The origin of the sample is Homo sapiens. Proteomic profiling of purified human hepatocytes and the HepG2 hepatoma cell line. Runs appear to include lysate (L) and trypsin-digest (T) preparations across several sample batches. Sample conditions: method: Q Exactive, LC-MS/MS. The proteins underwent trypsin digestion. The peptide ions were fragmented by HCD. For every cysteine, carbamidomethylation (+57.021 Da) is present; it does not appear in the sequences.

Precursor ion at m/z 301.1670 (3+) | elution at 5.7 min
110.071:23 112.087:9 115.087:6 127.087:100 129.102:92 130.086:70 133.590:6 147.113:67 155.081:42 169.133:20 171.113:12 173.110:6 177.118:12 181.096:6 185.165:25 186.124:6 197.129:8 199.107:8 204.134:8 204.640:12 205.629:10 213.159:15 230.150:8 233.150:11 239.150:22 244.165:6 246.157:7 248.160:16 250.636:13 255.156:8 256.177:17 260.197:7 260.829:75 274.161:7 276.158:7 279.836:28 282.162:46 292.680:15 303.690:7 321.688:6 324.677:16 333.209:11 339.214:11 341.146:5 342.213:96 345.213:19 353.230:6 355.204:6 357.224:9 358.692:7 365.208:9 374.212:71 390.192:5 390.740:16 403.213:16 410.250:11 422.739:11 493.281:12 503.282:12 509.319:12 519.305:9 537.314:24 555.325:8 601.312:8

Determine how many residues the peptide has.
Length: 8 residues.

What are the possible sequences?
GPVRM(+15.99)PTK (prob. 0.90)

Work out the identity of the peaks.
112.09 = immonium R-NH3, 127.09 = a2, 129.10 = y1-H2O, 130.09 = y1-NH3, 147.11 = y1, 155.08 = b2, 173.11 = y3++, 205.63 = b4++, 230.15 = y2-H2O, 248.16 = y2, 279.84 = prec-CH4SO+++, 282.16 = y7+++, 292.68 = y5-CH4SO++, 324.68 = y5++, 342.21 = y6-CH4SO++, 345.21 = y3, 353.23 = int. PVR, 365.21 = y6-H2O++, 374.21 = y6++, 390.74 = y7-CH4SO++, 403.21 = int. VRM(+15.99), 410.25 = b4, 422.74 = y7++